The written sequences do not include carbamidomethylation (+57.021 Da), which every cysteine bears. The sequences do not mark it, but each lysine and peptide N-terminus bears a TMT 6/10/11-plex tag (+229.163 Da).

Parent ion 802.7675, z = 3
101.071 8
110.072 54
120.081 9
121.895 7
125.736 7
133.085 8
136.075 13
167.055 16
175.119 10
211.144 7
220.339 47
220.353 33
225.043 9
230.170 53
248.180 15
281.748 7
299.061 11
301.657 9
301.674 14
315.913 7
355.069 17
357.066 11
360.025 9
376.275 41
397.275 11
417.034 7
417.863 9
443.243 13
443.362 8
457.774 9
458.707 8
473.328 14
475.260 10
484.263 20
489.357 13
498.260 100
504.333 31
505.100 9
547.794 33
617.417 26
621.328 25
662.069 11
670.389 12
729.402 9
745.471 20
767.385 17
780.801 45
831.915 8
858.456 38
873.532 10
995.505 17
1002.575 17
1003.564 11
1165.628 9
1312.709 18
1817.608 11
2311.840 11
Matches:
* ALWEEHVFYEQQLQK 99%
Precursor error: +0.9 ppm
Bond coverage: 10 of 14
Residues whose order the peaks leave open: A1-E5
Annotation: 498.260: b6(2+) | 110.072: imm H | 230.170: intact tag | 376.275: y1 | 858.456: b5 | 547.794: b7(2+) | 504.333: y2 | 617.417: y3 | 621.328: b8(2+) | 745.471: y4 | 1312.709: y8 | 1002.575: y6 | 995.505: b6 | 767.385: b10(2+) | 136.075: imm Y | 873.532: y5 | 120.081: imm F | 1165.628: y7 | 101.071: imm Q

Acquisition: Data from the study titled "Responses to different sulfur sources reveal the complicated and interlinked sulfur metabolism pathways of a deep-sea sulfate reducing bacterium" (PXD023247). The biological source of the sample is Oceanidesulfovibrio marinus. Sample conditions: run type: fraction series; strain: CS1; material: cells. The proteins had been digested by trypsin. Spectra from Q Exactive Plus, fragmentation method HCD.